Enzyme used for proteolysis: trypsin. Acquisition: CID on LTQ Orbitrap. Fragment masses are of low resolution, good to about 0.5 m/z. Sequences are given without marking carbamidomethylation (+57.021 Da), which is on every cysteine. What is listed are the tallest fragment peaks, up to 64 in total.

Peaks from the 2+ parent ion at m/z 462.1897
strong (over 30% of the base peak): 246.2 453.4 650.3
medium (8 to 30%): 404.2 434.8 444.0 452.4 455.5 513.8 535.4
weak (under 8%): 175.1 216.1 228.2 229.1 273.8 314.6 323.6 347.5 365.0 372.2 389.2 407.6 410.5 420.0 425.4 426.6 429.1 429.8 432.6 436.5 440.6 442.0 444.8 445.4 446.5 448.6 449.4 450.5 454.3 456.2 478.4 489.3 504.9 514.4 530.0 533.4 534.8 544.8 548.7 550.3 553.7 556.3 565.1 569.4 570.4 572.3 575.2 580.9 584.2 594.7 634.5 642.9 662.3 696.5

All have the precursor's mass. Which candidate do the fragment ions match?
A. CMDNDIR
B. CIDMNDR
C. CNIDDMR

B, which is CIDMNDR.

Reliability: very likely, 90%
Peak assignments: 175.1 y1, 404.2 y3, 535.4 y4, 650.3 y5, 389.2 b3, 246.2 a2, 453.4 p-H2O++